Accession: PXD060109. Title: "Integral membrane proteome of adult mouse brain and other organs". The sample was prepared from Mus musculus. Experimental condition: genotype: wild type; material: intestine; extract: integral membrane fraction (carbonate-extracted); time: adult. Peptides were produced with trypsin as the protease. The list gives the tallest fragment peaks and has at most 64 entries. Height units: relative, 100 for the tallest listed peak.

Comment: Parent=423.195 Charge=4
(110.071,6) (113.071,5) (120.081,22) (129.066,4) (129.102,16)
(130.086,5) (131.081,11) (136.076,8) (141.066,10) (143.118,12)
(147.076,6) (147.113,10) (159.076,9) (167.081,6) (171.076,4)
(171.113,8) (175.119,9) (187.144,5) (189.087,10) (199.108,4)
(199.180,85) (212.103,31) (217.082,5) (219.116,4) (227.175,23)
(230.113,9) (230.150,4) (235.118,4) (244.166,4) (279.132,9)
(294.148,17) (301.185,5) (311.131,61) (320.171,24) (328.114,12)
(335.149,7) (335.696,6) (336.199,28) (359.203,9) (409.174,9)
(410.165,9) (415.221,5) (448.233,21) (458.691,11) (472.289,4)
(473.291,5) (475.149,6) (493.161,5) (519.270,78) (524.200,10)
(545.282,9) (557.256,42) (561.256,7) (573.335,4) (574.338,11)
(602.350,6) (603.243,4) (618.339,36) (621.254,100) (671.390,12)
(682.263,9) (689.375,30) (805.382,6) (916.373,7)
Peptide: RYPAGASAPHC[Carbamidomethyl]EMSR, 0.90
Mods: carbamidomethylation on C11 | Molecular formula: C69H108N24O22S2 | Intensity explained: 9% | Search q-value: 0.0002 | From protein: Tapasin (Tapbp, Q9R233) | Taxon: Mus musculus | Observed mass: 1688.751 Da | Order not fixed by the main ion series: R1-Y2, P3-G5, A6-A8, C11-S14
Matched peaks: 110.071 (immonium H), 136.076 (immonium Y), 175.119 (y1), 320.171 (b2), 410.165 (y6(2+)), 458.691 (y7(2+)), 545.282 (b5), 682.263 (y5), 916.373 (y7)